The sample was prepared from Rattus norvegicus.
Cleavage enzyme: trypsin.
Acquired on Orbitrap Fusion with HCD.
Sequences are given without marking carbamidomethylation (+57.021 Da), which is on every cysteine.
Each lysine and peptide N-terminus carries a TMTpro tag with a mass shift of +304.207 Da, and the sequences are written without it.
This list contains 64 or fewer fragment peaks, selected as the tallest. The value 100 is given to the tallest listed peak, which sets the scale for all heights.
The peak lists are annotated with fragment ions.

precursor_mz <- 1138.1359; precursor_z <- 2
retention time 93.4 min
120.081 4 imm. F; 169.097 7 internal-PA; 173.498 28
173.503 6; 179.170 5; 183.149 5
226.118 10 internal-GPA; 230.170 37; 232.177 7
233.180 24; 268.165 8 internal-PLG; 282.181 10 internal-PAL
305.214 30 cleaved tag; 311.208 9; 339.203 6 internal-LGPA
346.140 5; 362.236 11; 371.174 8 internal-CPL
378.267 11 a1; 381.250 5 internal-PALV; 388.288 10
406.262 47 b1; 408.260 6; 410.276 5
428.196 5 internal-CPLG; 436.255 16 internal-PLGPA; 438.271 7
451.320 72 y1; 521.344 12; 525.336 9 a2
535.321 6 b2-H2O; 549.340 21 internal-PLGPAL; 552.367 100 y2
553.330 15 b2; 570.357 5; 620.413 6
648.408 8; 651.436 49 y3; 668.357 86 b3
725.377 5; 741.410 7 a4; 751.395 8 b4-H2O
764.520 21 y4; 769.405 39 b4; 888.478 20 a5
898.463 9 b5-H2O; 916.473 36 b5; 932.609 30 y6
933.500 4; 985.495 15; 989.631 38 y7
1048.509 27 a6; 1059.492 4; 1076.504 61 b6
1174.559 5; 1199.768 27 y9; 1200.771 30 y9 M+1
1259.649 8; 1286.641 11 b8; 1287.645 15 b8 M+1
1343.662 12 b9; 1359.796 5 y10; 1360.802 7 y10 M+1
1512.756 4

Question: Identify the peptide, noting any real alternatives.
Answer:
1. TFDTFCPLGPALVTK (confidence 99%)

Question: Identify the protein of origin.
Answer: Oxaloacetate tautomerase Fahd2a, mitochondrial (Fahd2a, B2RYW9), residues 209 to 223.